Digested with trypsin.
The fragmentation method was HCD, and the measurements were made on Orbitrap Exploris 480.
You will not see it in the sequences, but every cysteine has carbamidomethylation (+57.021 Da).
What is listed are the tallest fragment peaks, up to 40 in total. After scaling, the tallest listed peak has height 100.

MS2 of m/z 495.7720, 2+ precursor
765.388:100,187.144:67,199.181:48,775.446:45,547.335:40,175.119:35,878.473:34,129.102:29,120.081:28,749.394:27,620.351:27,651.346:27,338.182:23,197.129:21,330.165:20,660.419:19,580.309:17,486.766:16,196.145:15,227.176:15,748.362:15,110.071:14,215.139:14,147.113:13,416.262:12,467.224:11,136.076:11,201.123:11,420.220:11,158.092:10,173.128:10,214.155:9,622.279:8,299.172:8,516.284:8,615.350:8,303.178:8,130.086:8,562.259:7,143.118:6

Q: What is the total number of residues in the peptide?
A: The peptide is 8 residues long.

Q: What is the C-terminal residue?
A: The residue is arginine (R).

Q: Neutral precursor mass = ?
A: 989.529 Da; that is (m/z − 1.00728) times 2.

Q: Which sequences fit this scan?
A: QLEGFLQR
Estimated probability: 99%
Close rivals: n/a

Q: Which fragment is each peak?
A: immonium F 120.081, y1-17 158.092, y1 175.119, a2 214.155, y2 303.178, y3 416.262, precursor-18(2+) 486.766, y5 620.351, y6 749.394